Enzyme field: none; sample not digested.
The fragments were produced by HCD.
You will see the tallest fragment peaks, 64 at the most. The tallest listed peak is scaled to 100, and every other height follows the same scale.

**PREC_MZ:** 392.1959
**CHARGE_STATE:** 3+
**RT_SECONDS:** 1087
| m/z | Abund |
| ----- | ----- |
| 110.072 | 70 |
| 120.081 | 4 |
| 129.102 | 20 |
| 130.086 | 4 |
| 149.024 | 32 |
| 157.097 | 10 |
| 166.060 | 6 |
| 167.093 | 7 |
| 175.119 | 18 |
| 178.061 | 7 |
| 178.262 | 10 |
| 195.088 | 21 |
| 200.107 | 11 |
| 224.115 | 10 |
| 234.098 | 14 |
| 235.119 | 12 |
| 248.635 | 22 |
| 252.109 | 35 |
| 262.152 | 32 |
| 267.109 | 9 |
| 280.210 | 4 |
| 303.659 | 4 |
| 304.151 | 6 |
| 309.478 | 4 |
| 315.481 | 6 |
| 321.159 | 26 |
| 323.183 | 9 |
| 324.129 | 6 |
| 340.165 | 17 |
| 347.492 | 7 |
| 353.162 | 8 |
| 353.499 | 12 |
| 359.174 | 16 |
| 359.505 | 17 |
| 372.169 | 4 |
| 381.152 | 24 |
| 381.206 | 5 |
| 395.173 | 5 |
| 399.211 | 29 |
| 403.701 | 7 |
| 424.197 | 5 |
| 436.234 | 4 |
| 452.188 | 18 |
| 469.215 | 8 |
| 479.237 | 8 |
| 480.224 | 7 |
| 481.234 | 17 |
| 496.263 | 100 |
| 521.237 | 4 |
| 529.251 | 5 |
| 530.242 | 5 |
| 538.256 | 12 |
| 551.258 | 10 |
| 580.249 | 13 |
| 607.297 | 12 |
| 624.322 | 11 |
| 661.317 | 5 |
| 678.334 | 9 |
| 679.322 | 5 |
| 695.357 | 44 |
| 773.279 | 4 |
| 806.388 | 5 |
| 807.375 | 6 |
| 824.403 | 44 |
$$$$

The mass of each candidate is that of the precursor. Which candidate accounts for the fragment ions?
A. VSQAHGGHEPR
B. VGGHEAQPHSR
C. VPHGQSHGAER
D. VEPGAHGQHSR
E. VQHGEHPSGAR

Candidate B: VGGHEAQPHSR. Ion types: b and y; matched: 2 for A, 16 for B, 3 for C, 5 for D and 4 for E.

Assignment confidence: very strong
Explained peaks: Imm-H at 110.072, a2 at 129.102, b2 at 157.097, int(GH-28) at 167.093, y1 at 175.119, int(GH) at 195.088, y3(2+) at 200.107, int(PH) at 235.119, y4(2+) at 248.635, int(GGH) at 252.109, y2 at 262.152, int(HE) at 267.109, y5-18(2+) at 303.659, y5-17(2+) at 304.151, y8(3+) at 321.159, int(GHE) at 324.129, b7(2+) at 340.165, y10(3+) at 359.174, y10(3+) 13C at 359.505, int(GGHE) at 381.152, y3 at 399.211, y7-18(2+) at 403.701, y4-17 at 479.237, b5 at 480.224, y8(2+) at 481.234, y4 at 496.263, y10-18(2+) at 529.251, y10(2+) at 538.256, b6 at 551.258, y5-17 at 607.297, y5 at 624.322, y6-17 at 678.334, b7 at 679.322, y6 at 695.357, y7-18 at 806.388, y7-17 at 807.375, y7 at 824.403